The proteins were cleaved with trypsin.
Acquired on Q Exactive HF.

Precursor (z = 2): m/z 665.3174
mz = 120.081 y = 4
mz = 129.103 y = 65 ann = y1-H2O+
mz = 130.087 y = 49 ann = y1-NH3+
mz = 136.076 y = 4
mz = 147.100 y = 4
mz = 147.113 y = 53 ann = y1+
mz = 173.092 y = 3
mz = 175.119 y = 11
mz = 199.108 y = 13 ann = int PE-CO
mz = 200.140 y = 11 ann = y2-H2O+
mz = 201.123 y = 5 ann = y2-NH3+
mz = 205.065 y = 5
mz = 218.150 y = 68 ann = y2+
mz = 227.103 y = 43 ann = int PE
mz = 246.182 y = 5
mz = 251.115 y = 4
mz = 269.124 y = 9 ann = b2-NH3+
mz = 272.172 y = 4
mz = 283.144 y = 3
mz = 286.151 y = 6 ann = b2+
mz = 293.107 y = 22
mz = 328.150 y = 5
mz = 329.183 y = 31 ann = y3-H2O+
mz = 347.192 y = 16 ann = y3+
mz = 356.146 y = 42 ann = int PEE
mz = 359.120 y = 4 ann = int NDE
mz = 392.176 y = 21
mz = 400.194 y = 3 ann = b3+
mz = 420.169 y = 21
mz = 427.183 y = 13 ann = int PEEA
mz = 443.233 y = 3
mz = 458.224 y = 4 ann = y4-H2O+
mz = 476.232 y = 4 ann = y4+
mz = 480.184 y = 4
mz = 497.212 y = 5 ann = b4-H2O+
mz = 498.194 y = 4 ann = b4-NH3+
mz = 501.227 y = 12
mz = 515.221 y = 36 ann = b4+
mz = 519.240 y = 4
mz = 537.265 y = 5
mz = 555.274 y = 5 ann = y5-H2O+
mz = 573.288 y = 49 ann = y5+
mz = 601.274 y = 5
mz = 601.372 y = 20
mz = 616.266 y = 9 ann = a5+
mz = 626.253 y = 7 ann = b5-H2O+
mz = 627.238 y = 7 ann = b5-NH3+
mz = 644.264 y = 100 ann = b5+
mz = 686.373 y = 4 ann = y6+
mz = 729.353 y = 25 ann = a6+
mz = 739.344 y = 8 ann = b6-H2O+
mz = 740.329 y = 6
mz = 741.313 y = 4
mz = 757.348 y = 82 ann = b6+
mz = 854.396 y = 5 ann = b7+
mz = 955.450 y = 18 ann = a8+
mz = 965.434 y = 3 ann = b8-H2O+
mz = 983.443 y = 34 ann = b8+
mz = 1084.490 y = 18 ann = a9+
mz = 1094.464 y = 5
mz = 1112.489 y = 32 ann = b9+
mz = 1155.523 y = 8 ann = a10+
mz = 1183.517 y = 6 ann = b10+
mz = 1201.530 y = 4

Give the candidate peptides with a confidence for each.
ERNDEIPEEAK
P(correct): 0.99

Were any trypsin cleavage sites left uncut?
Yes, 1: after R2.

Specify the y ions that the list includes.
y1, y2, y3, y4, y5 and y6.

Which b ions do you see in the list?
b2, b3, b4, b5, b6, b7, b8, b9 and b10.

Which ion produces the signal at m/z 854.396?
m/z 854.396 represents b7+, namely the first 7 residues (ERNDEIP), charge 1+.